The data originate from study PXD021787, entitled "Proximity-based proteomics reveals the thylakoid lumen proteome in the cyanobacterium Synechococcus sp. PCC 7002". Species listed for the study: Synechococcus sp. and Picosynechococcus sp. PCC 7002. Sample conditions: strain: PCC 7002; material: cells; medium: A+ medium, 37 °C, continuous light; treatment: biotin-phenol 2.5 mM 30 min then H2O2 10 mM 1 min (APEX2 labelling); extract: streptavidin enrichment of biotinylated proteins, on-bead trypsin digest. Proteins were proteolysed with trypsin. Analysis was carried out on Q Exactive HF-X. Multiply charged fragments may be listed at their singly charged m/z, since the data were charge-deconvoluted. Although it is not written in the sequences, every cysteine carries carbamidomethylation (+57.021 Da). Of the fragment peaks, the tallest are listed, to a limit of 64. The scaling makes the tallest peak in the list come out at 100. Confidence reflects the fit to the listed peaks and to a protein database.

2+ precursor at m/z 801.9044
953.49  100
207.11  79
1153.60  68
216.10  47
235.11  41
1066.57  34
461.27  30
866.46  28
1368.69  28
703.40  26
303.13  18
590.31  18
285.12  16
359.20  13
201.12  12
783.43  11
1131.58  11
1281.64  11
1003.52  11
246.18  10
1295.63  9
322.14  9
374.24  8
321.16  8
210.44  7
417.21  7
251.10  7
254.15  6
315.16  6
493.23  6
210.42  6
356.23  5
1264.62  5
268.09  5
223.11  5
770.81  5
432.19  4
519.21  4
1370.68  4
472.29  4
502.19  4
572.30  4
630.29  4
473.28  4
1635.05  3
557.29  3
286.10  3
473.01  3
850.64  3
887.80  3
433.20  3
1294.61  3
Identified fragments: 246.18 [y2 +VK] | 374.24 [y3 +Q] | 461.27 [y4 +S] | 590.31 [y5 +E] | 703.40 [y6 +L] | 866.46 [y7 +Y] | 953.49 [y8 +S] | 1066.57 [y9 +I] | 1153.60 [y10 +S] | 1368.69 [y12 +SQ] | 235.11 [b2 +AY] | 322.14 [b3 +S] | 356.23 [y3-H2O] | 572.30 [y5-H2O] | 432.19 [b4-H2O] | 207.11 [a2] | 201.12 [internal SI] | 216.10 [internal SQ] | 223.11 [internal YS-CO] | 251.10 [internal YS] | 285.12 [internal SQS-H2O] | 303.13 [internal SQS] | 315.16 [internal SQV] | 493.23 [internal SYLE]
Possible sequences:
1. AYSQSISYLESQVK: firm
Modified residues: none
Cleavages seen: 11 of 13
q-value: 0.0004
Order not fixed by the main ion series: A1-Y2, V13-K14